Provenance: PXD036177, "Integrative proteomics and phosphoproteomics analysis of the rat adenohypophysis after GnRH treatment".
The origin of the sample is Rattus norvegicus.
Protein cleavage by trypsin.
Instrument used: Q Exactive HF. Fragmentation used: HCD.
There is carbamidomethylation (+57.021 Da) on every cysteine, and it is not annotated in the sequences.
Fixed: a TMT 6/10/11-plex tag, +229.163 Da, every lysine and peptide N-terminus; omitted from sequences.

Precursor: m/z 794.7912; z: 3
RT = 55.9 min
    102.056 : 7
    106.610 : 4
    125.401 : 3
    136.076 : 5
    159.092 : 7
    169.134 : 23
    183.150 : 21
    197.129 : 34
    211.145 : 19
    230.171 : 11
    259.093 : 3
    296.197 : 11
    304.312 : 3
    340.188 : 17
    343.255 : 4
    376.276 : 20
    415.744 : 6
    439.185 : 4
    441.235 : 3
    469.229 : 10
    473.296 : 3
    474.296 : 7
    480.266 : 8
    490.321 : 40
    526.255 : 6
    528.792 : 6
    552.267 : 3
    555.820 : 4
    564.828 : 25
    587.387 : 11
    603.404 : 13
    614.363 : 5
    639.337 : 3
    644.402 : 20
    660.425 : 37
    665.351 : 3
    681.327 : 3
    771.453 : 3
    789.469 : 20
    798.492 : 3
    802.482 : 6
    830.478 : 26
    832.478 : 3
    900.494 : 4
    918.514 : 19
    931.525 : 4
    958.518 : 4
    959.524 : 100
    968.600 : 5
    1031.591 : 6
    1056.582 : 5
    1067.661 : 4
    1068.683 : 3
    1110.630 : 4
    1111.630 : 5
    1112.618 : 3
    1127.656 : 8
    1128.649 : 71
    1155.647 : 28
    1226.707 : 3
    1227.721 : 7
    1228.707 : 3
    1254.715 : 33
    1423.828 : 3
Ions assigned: {"102.056": "immonium E", "159.092": "immonium W", "169.134": "PV-CO internal", "183.150": "PL-CO internal", "197.129": "PV internal", "211.145": "PL internal", "230.171": "cleaved tag", "259.093": "EE internal", "296.197": "PVV internal", "340.188": "PLE internal", "343.255": "b1", "376.276": "y1", "469.229": "PLEE internal", "473.296": "y2-NH3", "474.296": "b2", "490.321": "y2", "526.255": "PLEEG internal", "555.820": "y8-H2O(2+)", "564.828": "y8(2+)", "603.404": "y3", "614.363": "y9(2+)", "639.337": "PLEEGL internal", "644.402": "b4", "660.425": "y4", "771.453": "y5-H2O", "789.469": "y5", "802.482": "a5", "830.478": "b5", "900.494": "y6-H2O", "918.514": "y6", "931.525": "a6", "959.524": "b6", "1031.591": "y7", "1056.582": "b7", "1110.630": "y8-H2O", "1111.630": "y8-NH3", "1127.656": "a8", "1128.649": "y8", "1155.647": "b8", "1227.721": "y9", "1254.715": "b9", "1423.828": "y11"}
Sequences that fit:
* LMLGWEPVVPLEEGLNK	0.99
Monoisotopic mass: 2381.3434 Da
Error: +3.5 ppm
Intensity explained: 88%
Cleavages seen: 15 of 16
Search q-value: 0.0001